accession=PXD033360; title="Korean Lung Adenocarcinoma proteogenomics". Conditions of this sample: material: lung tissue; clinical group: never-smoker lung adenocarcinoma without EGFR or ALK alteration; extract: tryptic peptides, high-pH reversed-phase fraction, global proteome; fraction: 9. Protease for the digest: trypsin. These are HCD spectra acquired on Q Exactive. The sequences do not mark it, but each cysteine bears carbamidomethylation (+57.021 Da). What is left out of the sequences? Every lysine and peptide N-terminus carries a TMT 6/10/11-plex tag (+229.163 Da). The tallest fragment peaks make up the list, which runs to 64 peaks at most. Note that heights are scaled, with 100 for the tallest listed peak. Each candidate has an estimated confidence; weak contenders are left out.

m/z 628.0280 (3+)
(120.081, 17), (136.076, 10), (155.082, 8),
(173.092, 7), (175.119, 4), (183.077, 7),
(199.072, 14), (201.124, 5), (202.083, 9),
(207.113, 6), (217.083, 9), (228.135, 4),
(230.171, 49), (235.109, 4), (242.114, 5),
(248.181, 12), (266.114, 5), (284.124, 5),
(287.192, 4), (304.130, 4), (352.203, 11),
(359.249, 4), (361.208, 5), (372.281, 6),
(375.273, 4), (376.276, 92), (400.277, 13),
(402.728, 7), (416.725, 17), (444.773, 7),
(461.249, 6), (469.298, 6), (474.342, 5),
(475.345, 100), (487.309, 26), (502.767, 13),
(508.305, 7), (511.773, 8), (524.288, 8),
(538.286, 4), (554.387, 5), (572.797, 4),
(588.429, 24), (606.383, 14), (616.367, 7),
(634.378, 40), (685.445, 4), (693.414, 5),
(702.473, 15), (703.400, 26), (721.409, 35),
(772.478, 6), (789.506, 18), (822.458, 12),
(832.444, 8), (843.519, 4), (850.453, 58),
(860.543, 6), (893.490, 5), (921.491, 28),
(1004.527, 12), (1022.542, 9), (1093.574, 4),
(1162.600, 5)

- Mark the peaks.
  - y1, 376.28
- y2, 475.35
- y3, 588.43
- y4, 702.47
- y5, 789.51
- y6, 860.54
- b1, 287.19
- b2, 400.28
- b3, 487.31
- b4, 634.38
- b5, 721.41
- b6, 850.45
- b7, 921.49
- b8, 1022.54
- b9, 1093.57
- y1-17, 359.25
- y4-17, 685.45
- y5-17, 772.48
- y6-17, 843.52
- y8-17^2+, 508.31
- b3-18, 469.30
- b4-18, 616.37
- b5-18, 703.40
- b6-18, 832.44
- b8-18, 1004.53
- b10-18, 1162.60
- a2, 372.28
- a4, 606.38
- a5, 693.41
- a6, 822.46
- a7, 893.49
- int AT-18, 155.08
- int AT, 173.09
- int SE-18, 199.07
- int LS, 201.12
- int SN, 202.08
- int SF-28, 207.11
- int SE, 217.08
- int NL, 228.14
- int SF, 235.11
- F immonium, 120.08
- whole tag, 230.17

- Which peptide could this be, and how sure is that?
  GLSFSEATASNLVK (almost certain, 99%)

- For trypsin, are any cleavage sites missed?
  Zero.

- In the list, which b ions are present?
  b1, b2, b3, b4, b5, b6, b7, b8 and b9.